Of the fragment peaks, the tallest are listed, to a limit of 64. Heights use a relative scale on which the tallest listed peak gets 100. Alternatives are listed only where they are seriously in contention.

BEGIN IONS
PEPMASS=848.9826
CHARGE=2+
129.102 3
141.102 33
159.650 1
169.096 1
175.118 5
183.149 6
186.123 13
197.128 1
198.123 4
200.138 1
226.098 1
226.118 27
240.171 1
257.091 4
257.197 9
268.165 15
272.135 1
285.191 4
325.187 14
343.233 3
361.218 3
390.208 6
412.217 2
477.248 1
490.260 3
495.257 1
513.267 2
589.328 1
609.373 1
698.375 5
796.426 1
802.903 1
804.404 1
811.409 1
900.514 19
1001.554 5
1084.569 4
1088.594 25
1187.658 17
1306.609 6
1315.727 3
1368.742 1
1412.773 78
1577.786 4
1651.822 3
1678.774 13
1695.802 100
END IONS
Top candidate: (cam)-KVPQVSTPTLVEVSR
ID confidence: toss-up
Also possible: K(cam)VPQVSTPTLVEVSR - long shot
Assigned peaks (best match):
mz,ion
1412.773,y13
226.118,PQ internal
1088.594,y10
900.514,y8
1187.658,y11
268.165,b2-NH3
325.187,VPQ internal
186.123,b1
257.197,a2
698.375,y13-NH3 2+
1001.554,y9
175.118,y1
198.123,PQ-CO internal
285.191,b2
361.218,y3
1315.727,y12
490.260,y4
412.217,PQVS internal
513.267,PQVST internal
589.328,y5
197.128,VP internal
609.373,b5

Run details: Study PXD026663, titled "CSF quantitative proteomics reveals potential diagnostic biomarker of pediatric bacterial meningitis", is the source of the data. Species sampled: Homo sapiens. Recorded for this sample: material: cerebrospinal fluid. The peptides come from proteins digested with trypsin. The mass spectrometer used for acquisition was Q Exactive. Fragment peaks have been charge-reduced to 1+ wherever their charge could be determined.